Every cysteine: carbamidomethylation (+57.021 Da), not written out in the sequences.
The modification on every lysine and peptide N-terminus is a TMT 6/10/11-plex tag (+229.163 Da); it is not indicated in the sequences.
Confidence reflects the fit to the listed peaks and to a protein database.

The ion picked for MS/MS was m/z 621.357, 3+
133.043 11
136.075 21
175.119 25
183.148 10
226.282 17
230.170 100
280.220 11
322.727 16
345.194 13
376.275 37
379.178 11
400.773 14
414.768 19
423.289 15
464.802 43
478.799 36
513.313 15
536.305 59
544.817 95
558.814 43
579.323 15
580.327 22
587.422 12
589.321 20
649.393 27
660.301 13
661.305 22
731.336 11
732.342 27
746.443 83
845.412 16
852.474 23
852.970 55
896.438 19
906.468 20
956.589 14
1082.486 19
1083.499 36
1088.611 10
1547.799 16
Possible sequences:
- KGPSQCPLCK, probability 0.99
Mods: only the fixed ones
Monoisotopic mass: 1861.0522 Da
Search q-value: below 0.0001
Source protein: Breast cancer type 1 susceptibility protein (BRCA1, P38398)
Measured neutral mass: 1861.049 Da
Order not fixed by the main ion series: P3-S4
Fragment assignments:
- intact tag, 230.170
- y4, 746.443
- y2, 536.305
- b6(2+), 558.814
- y1, 376.275
- b5(2+), 478.799
- y3, 649.393
- y5, 906.468
- b4(2+), 414.768
- b2(2+), 322.727
- b5, 956.589
- b1, 587.422
- imm C(cam), 133.043

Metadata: Derived from Homo sapiens. Experimental condition: strain: SaOS-2; material: osteosarcoma cells; tmt mix: MST4 overexpression and empty vector control, three replicates each. The proteins underwent trypsin digestion. Acquisition: HCD on Orbitrap Fusion.